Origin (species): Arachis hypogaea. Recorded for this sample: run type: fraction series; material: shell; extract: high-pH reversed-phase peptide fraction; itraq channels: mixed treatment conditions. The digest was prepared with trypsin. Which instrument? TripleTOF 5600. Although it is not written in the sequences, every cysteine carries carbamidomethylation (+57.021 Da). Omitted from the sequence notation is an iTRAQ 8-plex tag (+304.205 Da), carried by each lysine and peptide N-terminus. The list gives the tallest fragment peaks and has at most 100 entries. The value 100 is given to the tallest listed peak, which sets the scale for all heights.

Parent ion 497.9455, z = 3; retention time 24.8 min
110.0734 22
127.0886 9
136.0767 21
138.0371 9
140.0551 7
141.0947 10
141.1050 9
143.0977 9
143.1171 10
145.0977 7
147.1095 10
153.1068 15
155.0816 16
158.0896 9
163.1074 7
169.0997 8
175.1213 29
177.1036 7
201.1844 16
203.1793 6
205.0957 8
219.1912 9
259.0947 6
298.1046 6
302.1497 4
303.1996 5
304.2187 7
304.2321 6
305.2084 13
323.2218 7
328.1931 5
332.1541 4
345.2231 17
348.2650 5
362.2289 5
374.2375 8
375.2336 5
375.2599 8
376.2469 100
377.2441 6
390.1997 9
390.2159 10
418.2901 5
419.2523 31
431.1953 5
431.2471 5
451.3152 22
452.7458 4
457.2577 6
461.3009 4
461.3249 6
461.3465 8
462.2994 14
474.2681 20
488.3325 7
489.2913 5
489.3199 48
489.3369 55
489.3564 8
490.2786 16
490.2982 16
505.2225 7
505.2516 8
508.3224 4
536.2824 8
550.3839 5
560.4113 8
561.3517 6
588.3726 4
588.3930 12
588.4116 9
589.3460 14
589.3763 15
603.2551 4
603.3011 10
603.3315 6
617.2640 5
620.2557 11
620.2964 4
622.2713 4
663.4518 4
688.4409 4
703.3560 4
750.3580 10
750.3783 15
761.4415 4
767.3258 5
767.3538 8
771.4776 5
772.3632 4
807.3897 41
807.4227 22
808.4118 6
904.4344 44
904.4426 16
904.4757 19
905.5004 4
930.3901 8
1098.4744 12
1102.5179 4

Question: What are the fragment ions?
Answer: 175.1213: y1 | 345.2231: y3 | 474.2681: y4 | 603.3011: y5 | 750.3783: y6 | 807.3897: y7 | 904.4426: y8 | 376.2469: b1 | 489.3369: b2 | 588.3930: b3 | 158.0896: y1-NH3 | 328.1931: y3-NH3 | 461.3465: a2 | 560.4113: a3 | 302.1497: internal-PGF | 305.2084: tag ion

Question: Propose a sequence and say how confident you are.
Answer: ALVPGFEEGIR [0.99]

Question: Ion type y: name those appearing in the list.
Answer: y1, y3, y4, y5, y6, y7 and y8.